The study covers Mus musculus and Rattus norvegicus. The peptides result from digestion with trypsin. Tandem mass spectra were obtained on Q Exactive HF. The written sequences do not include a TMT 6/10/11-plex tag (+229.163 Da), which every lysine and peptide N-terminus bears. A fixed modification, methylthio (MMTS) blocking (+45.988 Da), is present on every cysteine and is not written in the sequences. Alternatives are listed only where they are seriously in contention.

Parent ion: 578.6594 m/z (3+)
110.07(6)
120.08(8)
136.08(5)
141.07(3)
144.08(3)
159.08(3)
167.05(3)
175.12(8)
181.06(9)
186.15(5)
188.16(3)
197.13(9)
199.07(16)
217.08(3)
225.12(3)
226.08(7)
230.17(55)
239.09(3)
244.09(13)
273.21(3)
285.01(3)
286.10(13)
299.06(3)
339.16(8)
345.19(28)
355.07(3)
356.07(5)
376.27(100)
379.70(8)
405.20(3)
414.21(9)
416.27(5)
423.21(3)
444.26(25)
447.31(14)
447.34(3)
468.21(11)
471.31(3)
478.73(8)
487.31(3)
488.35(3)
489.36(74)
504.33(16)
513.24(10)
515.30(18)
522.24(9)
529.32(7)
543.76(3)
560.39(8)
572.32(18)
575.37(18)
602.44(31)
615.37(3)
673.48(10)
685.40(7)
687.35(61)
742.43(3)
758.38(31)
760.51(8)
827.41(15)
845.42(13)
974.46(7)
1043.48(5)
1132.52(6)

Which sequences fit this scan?
DVAGDASESALLK
Certainty: 0.99

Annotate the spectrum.
mz,ion
141.07,int(AS-H2O)
159.08,int(AS)
199.07,int(SE-H2O)
217.08,int(SE)
230.17,cleaved tag
244.09,int(AGD)
345.19,b1
376.27,y1
416.27,a2
444.26,b2
487.31,a3
489.36,y2
515.30,b3
572.32,b4
602.44,y3
673.48,y4
687.35,b5
758.38,b6
760.51,y5
827.41,b7-H2O
845.42,b7
974.46,b8
1043.48,b9-H2O
1132.52,b10